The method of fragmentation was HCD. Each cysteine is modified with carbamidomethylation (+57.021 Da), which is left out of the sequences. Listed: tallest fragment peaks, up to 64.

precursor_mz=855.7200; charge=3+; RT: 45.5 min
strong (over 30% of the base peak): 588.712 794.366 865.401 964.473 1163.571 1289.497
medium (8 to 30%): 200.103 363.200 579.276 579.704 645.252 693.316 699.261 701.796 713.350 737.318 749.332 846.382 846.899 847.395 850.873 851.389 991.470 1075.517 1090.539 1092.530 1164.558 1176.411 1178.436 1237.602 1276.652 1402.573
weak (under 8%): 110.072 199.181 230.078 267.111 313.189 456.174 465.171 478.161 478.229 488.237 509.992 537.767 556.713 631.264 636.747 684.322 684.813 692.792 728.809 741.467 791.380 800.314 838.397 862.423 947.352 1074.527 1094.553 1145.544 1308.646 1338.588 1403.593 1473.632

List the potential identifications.
HEESSETM(+15.99)NDLLAQVATNTDTSR [secure]

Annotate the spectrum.
ion	m/z
immonium H	110.072
int AQ	200.103
int ND	230.078
b2	267.111
int LAQ	313.189
y3	363.200
b4-H2O	465.171
int TM(+15.99)ND	478.161
y4	478.229
y10-H2O(2+)	537.767
y5	579.276
b10-H2O(2+)	579.704
b10(2+)	588.712
b11-NH3(2+)	636.747
b11(2+)	645.252
b12-H2O(2+)	692.792
y6	693.316
b6	699.261
b12(2+)	701.796
b13-NH3(2+)	728.809
b13(2+)	737.318
y7	794.366
b7	800.314
y8-H2O	847.395
b15(2+)	850.873
y8	865.401
b8	947.352
y9	964.473
y10-H2O	1074.527
y10-NH3	1075.517
y10	1092.530
y11-H2O	1145.544
y11	1163.571
b10	1176.411
y12	1276.652
b11	1289.497
b12-CH4SO	1338.588
b12	1402.573
b13	1473.632

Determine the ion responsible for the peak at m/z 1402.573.
That peak, m/z 1402.573, is b12: the first 12 residues (HEESSETMNDLL), charge 1+.

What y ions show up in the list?
y3, y4, y5, y6, y7, y8, y9, y10, y11 and y12.

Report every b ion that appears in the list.
b2, b6, b7, b8, b10, b11, b12, b13 and b15.